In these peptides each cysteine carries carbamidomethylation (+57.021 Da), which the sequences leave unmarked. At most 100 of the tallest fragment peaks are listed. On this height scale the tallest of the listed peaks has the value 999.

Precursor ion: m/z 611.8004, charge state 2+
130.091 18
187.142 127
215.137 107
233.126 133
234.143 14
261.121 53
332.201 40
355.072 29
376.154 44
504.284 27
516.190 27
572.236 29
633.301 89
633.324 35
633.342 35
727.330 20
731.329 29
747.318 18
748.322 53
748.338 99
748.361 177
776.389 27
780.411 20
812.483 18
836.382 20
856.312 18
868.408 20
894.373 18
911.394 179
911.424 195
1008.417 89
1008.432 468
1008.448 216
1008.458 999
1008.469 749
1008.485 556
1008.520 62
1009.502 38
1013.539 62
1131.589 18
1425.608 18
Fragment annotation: 187.14: a2; 215.14: b2; 504.28: y4; 633.32: y5; 731.33: y6-17; 747.32: internal PYDEEL; 748.34: y6; 894.37: y7-17; 911.42: y7; 1008.46: y8
Matches: {"TLPYDEELSR": "high, 99%"}
Error: -1.2 ppm | Share of listed intensity explained: 33% | Bond coverage: 5 of 9 | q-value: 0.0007 | Protein match: Toll-interacting protein B (D915_001936, A0A4E0REL7)

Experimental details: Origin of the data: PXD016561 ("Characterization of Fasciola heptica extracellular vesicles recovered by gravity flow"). The specimen is from Fasciola hepatica. The study characterises the protein cargo of extracellular vesicles released in vitro by adult Fasciola hepatica and isolated by a gravity flow dialysis method, comparing it with vesicles from differential centrifugation, and tests their immunomodulatory effects on murine dendritic cells. The deposited data are a shotgun proteomics identification of the gravity-flow vesicles. Conditions of this sample: material: extracellular vesicles from excretory-secretory products; time: adult stage, 5 h culture; extract: gravity flow dialysis isolation. Digestion enzyme: trypsin.